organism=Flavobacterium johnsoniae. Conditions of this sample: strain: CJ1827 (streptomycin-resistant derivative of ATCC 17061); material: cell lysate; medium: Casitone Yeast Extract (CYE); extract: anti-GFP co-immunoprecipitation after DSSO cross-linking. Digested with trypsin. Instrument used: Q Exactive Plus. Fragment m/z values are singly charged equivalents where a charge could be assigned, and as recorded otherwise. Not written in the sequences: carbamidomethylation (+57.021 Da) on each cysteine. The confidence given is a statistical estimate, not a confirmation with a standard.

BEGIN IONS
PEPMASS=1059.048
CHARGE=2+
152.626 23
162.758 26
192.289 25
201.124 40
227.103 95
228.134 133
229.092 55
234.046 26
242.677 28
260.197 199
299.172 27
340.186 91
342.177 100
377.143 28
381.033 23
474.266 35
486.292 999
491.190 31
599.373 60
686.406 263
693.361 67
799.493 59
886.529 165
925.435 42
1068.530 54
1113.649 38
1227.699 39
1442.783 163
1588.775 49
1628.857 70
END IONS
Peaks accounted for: 201.124 -> internal IS, 227.103 -> internal PE, 228.134 -> b2, 229.092 -> internal NN, 260.197 -> y2, 340.186 -> internal IPE, 342.177 -> b3, 377.143 -> internal NFD, 486.292 -> y4, 491.190 -> internal NNFD, 599.373 -> y5, 686.406 -> y6, 799.493 -> y7, 886.529 -> y8, 1113.649 -> y10, 1227.699 -> y11, 1442.783 -> y13, 1628.857 -> y15
Peptide call: INNFDASQNNISISIPELK
Confidence in the match: very strong, 99%
Competing matches: nothing close
Molecular formula: C92H149N25O32
Intensity explained: 86%
Bonds covered: 12 of 18
Source protein: Beta-glucuronidase (Fjoh_4198, A5FC62)
Location: 232-250
Measured neutral mass: 2116.081 Da
Residues whose order the peaks leave open: I1-N2, D5-A6, S7-Q8, N10-I11, P16-E17, L18-K19